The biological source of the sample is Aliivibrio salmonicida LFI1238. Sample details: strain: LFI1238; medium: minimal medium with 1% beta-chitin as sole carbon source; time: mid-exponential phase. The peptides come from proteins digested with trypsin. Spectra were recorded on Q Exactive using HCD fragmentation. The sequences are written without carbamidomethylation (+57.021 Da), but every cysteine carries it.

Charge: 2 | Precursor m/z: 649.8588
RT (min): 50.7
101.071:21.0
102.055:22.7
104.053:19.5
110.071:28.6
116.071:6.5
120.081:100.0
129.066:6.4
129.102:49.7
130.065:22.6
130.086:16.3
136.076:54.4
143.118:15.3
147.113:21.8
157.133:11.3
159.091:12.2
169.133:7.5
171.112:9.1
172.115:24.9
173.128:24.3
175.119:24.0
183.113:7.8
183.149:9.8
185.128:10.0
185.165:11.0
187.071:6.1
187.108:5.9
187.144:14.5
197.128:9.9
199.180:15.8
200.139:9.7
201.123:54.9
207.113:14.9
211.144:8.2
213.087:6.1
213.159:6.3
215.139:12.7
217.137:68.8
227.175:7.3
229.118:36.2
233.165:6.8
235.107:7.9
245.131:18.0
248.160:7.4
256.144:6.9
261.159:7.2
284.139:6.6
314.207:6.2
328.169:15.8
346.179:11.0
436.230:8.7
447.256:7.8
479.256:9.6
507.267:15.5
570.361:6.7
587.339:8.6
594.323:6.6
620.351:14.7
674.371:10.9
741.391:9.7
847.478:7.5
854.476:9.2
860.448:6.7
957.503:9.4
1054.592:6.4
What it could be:
1. MITVLFFAQTK | fairly high, 90%
Modified residues: none | Formula: C62H99N13O15S | Monoisotopic mass: 1297.7104 Da | Mass error: -5.7 ppm | Order not shown by the fragments: M1-I2, A8-Q9
What each peak is: 120.08 = Imm-F, 217.14 = a2, 129.10 = y1-H2O, 147.11 = y1, 101.07 = Imm-Q, 104.05 = Imm-M, 245.13 = b2, 130.09 = y1-NH3, 328.17 = b3-H2O, 346.18 = b3, 741.39 = y6, 854.48 = y7, 447.26 = y4, 248.16 = y2, 594.32 = y5, 1054.59 = y9, 314.21 = ITV internal